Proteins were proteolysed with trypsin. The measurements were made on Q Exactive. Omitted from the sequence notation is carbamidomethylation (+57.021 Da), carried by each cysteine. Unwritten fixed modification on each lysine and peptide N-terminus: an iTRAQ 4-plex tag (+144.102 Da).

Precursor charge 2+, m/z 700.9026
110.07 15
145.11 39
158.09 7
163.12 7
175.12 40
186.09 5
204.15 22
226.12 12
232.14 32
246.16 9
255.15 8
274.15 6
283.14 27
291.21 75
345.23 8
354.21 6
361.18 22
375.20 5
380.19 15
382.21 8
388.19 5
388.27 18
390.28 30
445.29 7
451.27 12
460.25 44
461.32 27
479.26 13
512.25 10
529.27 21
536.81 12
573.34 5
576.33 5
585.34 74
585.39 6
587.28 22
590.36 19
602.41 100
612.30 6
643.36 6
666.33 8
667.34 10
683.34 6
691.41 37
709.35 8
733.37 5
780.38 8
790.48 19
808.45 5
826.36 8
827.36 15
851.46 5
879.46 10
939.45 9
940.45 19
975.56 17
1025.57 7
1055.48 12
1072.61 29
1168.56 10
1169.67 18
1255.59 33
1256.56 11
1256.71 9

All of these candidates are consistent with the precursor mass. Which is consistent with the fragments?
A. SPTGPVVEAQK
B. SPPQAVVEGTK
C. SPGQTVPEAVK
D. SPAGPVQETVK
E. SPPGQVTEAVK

SPPGQVTEAVK, choice E. A count of matched b and y ions gives 6 for A, 7 for B, 9 for C, 7 for D and 12 for E.

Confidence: 99%
Fragment ions: 145.11 -> cleaved tag; 204.15 -> a1; 232.14 -> b1; 283.14 -> PGQ internal; 291.21 -> y1; 380.19 -> PPGQ internal; 382.21 -> PGQV internal; 390.28 -> y2; 461.32 -> y3; 479.26 -> PPGQV internal; 536.81 -> y9++; 573.34 -> y4-NH3; 576.33 -> y10-H2O++; 585.34 -> y10++; 590.36 -> y4; 612.30 -> PGQVTE internal; 691.41 -> y5; 790.48 -> y6; 975.56 -> y8; 1072.61 -> y9; 1169.67 -> y10